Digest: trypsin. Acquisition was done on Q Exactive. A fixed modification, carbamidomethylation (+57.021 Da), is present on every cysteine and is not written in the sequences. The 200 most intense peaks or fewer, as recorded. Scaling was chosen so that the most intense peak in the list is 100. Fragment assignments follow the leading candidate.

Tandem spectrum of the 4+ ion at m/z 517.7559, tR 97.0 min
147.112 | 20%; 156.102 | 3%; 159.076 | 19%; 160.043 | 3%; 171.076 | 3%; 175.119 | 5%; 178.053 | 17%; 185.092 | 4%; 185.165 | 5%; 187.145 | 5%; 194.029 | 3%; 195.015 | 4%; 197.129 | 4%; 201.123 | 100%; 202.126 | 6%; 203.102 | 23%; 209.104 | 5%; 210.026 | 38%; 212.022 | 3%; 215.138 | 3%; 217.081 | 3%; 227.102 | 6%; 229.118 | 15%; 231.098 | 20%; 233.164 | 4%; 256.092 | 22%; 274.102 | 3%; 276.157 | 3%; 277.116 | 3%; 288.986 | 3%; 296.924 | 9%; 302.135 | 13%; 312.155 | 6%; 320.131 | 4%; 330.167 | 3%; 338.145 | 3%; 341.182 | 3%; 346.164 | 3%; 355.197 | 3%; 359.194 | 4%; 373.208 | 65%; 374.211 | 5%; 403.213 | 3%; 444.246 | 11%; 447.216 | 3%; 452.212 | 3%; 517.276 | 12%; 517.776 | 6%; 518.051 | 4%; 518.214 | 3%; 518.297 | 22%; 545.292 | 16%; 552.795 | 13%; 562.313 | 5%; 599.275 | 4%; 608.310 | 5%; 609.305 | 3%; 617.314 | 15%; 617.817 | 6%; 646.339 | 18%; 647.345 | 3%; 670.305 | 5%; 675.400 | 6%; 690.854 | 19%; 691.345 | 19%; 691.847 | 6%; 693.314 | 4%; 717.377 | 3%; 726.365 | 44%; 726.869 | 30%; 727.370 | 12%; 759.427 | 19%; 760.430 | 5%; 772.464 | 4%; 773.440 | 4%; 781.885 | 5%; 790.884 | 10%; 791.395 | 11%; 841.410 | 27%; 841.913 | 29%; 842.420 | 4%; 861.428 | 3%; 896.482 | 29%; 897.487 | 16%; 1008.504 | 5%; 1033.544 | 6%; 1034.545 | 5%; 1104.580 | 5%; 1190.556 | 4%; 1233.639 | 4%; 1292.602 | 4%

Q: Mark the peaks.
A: [(147.11, "y1"), (159.08, "b2"), (185.09, "internal TT-H2O"), (187.15, "internal IT-CO"), (197.13, "internal IT-H2O"), (201.12, "internal DI-CO"), (202.13, "internal DI-CO 13C"), (203.10, "internal TT"), (209.10, "internal AH"), (215.14, "internal IT"), (217.08, "internal TD"), (227.10, "internal PE"), (229.12, "internal DI"), (231.10, "internal TE"), (256.09, "b3-H2O"), (274.10, "b3"), (276.16, "y2"), (277.12, "internal FE"), (302.14, "internal TEA"), (312.16, "internal TDI-H2O"), (330.17, "internal TDI"), (338.15, "internal EAH"), (346.16, "internal AHH"), (355.20, "y3-H2O"), (373.21, "y3"), (374.21, "y3 13C"), (444.25, "y4"), (545.29, "y5"), (552.80, "y10^2"), (599.28, "b6-H2O"), (608.31, "y11-H2O^2"), (617.31, "y11^2"), (617.82, "y11^2 13C"), (646.34, "y6"), (647.35, "y6 13C"), (670.31, "b7-H2O"), (690.85, "y12^2"), (726.37, "y13^2"), (726.87, "y13^2 13C"), (727.37, "y13^2 13C2"), (759.43, "y7"), (760.43, "y7 13C"), (781.89, "y14-H2O^2"), (790.88, "y14^2"), (841.41, "y15^2"), (841.91, "y15^2 13C"), (842.42, "y15^2 13C2"), (896.48, "y8"), (897.49, "y8 13C"), (1033.54, "y9"), (1034.55, "y9 13C"), (1104.58, "y10"), (1233.64, "y11")]

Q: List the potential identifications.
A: GTDITEAFEAHHLTTAPEK, 99%